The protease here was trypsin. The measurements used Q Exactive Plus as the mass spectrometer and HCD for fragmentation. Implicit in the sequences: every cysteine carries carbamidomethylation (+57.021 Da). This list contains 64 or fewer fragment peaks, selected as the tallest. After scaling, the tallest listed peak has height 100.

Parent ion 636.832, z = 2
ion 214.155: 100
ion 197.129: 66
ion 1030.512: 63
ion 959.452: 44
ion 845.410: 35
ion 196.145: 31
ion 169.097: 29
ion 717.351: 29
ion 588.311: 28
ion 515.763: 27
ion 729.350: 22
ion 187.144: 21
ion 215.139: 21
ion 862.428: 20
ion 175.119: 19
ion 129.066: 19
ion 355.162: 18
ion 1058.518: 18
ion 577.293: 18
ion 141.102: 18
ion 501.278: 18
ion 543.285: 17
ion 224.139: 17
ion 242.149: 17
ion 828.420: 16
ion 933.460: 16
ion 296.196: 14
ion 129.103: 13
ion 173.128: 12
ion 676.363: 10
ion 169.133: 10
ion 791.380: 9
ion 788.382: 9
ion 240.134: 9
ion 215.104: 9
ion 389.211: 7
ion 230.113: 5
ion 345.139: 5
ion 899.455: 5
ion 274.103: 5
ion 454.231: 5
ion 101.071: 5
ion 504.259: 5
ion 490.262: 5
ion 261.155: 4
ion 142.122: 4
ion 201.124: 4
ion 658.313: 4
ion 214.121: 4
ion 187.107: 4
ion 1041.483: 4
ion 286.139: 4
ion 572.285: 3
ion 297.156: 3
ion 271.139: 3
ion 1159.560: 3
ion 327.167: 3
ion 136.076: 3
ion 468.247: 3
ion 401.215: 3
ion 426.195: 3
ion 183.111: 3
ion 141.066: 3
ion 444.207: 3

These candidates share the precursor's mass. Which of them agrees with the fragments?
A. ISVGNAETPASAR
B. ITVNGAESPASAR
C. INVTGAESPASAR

(B)

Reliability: firm
Fragment annotation: 175.119 [y1 +R]; 501.278 [y5]; 588.311 [y6 +S]; 717.351 [y7 +E]; 788.382 [y8 +A]; 845.410 [y9 +G]; 959.452 [y10 +N]; 1058.518 [y11 +V]; 1159.560 [y12 +T]; 215.139 [b2 +IT]; 1041.483 [y11-NH3]; 197.129 [b2-H2O]; 296.196 [b3-H2O]; 468.247 [b5-NH3]; 187.144 [a2]; 230.113 [internal ASA]; 271.139 [internal VNG]; 327.167 [internal PASA]; 345.139 [internal GAES]
Likely co-fragmented peptide: QIPAADVSTQGGK/2 at m/z 636.33, with 242.149 [b2]; 261.155 [y3]; 389.211 [y4]; 490.262 [y5]; 577.293 [y6]; 676.363 [y7]; 862.428 [y9]; 933.460 [y10]; 1030.512 [y11]